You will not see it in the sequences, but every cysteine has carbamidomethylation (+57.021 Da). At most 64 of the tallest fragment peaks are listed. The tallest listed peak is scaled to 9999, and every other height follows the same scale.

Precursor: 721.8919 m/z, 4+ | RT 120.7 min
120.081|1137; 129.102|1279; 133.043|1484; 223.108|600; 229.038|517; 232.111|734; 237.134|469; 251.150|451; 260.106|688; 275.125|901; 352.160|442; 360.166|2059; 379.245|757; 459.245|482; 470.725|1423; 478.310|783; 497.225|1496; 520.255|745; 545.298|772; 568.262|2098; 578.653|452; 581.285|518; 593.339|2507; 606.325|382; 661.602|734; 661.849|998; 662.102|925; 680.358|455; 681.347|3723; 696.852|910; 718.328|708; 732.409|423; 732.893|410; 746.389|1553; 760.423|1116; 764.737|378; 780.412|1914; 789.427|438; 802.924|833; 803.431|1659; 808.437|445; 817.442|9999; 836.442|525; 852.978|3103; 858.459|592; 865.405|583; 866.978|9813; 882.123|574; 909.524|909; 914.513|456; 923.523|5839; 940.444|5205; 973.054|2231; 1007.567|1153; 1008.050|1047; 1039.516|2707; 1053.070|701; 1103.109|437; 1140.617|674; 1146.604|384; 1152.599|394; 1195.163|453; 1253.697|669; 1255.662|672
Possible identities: {"KLHVDPENFRLLGNVLVCVLAHHFG": 0.99}
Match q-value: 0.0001; Protein: Hemoglobin subunit beta (HBB, P68871); Protein positions: 96-120; Order taken from the database: K1-H3, P6-G13, F24-G25
Identified fragments: 223.108 -> y2, 360.166 -> y3, 497.225 -> y4, 568.262 -> y5, 681.347 -> y6, 780.412 -> y7, 940.444 -> y8, 470.725 -> y8^2, 1039.516 -> y9, 520.255 -> y9^2, 1152.599 -> y10, 1146.604 -> y20^2, 764.737 -> y20^3, 379.245 -> b3, 478.310 -> b4, 593.339 -> b5, 760.423 -> b13^2, 817.442 -> b14^2, 545.298 -> b14^3, 866.978 -> b15^2, 923.523 -> b16^2, 973.054 -> b17^2, 1053.070 -> b18^2, 808.437 -> b14-18^2, 858.459 -> b15-17^2, 914.513 -> b16-18^2, 232.111 -> internal VC-28, 237.134 -> internal HV, 251.150 -> internal LH, 260.106 -> internal VC, 275.125 -> internal HH, 352.160 -> internal HVD, 459.245 -> internal LAHH, 120.081 -> Imm-F, 133.043 -> Imm-C(cam)

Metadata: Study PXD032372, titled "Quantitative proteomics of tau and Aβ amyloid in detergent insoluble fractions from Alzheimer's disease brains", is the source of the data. Sample from Homo sapiens. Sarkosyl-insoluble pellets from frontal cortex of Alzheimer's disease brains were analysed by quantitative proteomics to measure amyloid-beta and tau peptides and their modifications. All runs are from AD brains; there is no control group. Conditions of this sample: material: frontal cortex; clinical group: Alzheimer's disease. Proteins were proteolysed with Lys-N. The mass spectrometer used was Orbitrap Eclipse, with HCD as the fragmentation method.